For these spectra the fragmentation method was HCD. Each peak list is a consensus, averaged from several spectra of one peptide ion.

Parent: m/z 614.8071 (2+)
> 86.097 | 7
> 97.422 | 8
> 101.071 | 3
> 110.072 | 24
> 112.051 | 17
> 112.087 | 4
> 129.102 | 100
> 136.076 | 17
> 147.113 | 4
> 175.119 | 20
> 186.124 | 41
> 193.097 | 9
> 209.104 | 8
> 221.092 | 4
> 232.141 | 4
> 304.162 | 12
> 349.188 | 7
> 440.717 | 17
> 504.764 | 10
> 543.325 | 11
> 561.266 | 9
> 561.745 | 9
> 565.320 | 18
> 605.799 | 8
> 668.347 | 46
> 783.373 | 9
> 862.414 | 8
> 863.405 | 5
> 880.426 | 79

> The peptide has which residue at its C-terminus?
Arginine (R).

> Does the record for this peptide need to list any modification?
Yes. Modification(s): deamidation on N5.

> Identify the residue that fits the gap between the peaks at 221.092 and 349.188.
A gap of 128.096 fits lysine (K), residue mass 128.095.

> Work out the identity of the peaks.
| m/z | ion |
|---|---|
| 175.119 | y1 |
| 304.162 | y2 |
| 668.347 | y5 |
| 783.373 | y6 |
| 880.426 | y7 |
| 440.717 | y7^2 |
| 504.764 | y8^2 |
| 221.092 | b2 |
| 349.188 | b3 |
| 561.266 | b5 |
| 862.414 | y7-H2O |
| 863.405 | y7-NH3 |
| 193.097 | a2 |
| 605.799 | parent-H2O^2 |
| 186.124 | int(GK) |
| 86.097 | imm L/I |
| 110.072 | imm H |
| 112.087 | imm R-NH3 |
| 136.076 | imm Y |

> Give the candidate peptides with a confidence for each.
YGKPN[Deamidated]HLNER
Confidence: fairly confident, 95%
Runners-up: none found

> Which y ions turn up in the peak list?
y1, y2, y5, y6, y7 and y8.

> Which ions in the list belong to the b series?
b2, b3 and b5.